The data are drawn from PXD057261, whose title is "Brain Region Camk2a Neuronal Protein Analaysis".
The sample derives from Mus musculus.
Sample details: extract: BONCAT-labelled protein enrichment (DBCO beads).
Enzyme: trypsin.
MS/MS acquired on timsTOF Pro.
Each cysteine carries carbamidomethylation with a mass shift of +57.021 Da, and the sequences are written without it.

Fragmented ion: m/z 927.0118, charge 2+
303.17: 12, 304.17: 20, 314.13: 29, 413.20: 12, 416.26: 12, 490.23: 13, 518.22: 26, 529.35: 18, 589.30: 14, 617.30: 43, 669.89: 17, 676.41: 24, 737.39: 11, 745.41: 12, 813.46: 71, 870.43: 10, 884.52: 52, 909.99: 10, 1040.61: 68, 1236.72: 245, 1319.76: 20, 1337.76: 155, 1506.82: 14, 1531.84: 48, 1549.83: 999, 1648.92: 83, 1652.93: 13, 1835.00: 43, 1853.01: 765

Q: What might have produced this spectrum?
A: GFVPDTPVGVAHFLLQR
P(correct): 0.99

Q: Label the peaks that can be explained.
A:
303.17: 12 y2, 304.17: 20 b3, 314.13: 29 internal PDT, 413.20: 12 internal VPDT, 416.26: 12 y3, 490.23: 13 none, 518.22: 26 none, 529.35: 18 y4, 589.30: 14 b12++, 617.30: 43 b6, 669.89: 17 none, 676.41: 24 y5, 737.39: 11 none, 745.41: 12 none, 813.46: 71 y6, 870.43: 10 b9, 884.52: 52 y7, 909.99: 10 none, 1040.61: 68 y9, 1236.72: 245 y11, 1319.76: 20 y12-H2O, 1337.76: 155 y12, 1506.82: 14 none, 1531.84: 48 y14-H2O, 1549.83: 999 y14, 1648.92: 83 y15, 1652.93: 13 none, 1835.00: 43 none, 1853.01: 765 precursor

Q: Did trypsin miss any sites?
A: The peptide contains none.

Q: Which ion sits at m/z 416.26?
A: The identity of the m/z 416.26 peak is y3: the last 3 residues (LQR), charge 1+.